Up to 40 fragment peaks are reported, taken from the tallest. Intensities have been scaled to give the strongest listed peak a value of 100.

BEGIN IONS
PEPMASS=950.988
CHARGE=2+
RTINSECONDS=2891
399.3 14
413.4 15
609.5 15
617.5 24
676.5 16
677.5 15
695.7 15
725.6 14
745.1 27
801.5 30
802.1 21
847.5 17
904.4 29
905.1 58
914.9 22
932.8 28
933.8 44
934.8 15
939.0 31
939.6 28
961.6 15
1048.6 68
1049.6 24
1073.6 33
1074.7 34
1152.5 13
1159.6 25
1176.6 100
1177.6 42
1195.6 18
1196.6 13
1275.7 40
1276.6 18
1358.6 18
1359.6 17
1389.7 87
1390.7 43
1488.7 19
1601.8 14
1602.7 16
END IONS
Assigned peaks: y3 399.3, y5 617.5, y7 847.5, y8 961.6, y9 1048.6, y10 1176.6, y11 1275.7, y12 1389.7, y12²⁺ 695.7, y13 1488.7, y13²⁺ 745.1, y14 1601.8, y14²⁺ 801.5, b3 413.4, b6 725.6, y10-NH3 1159.6, b5-NH3 609.5, y9+i 1049.6, y10+i 1177.6, y11+i 1276.6, y12+i 1390.7, y14+i 1602.7
Sequences that fit:
  WLLVNVQSNTEFASHR, confident, 99%
PTMs: none | Chemical formula: C85H129N25O25 | Explained intensity: 60% | Bond coverage: 10 of 15 | Protein match: Uncharacterized protein (CHLRE_03g191150v5, A8IRX8) | Protein positions: 194-209

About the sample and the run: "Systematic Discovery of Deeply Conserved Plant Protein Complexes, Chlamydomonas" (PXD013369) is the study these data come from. Source organism: Chlamydomonas reinhardtii. Sample details: run type: fraction series; material: whole cells; fraction: 50. Proteolysis: trypsin. The fragmentation method was CID. Fragment tolerance: 0.5 m/z.